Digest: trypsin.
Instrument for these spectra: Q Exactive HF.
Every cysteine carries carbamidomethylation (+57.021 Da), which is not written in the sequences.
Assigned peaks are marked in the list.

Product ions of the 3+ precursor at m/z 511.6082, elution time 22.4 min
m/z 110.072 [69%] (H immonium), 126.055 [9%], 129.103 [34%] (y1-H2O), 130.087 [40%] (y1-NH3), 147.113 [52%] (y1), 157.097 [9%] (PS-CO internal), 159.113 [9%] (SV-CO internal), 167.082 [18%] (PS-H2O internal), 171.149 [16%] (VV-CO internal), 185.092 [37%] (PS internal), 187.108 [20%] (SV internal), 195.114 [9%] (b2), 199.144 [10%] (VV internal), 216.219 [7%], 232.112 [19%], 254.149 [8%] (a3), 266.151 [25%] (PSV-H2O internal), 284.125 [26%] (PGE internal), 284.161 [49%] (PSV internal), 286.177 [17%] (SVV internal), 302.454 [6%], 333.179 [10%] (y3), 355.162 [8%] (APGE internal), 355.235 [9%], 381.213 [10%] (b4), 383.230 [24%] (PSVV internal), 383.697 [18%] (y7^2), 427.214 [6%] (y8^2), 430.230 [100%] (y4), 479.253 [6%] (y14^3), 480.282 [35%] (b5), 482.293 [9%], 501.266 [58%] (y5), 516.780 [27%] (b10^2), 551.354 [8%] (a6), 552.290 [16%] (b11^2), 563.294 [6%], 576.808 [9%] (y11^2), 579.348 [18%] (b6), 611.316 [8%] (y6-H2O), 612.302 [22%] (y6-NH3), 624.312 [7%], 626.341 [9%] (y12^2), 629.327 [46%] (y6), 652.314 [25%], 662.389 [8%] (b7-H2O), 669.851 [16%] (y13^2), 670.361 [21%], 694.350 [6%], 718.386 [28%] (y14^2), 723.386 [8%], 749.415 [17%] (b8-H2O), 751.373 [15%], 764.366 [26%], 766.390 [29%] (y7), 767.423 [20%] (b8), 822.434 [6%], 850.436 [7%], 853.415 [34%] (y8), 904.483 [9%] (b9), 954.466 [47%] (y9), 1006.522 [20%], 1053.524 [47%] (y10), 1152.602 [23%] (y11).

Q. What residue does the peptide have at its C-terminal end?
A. K = lysine.

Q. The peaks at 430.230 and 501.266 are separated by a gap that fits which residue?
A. That is a gap of 71.036, so it matches alanine (A) (residue mass 71.037).

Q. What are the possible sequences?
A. PPSVVVTSHQAPGEK [very high]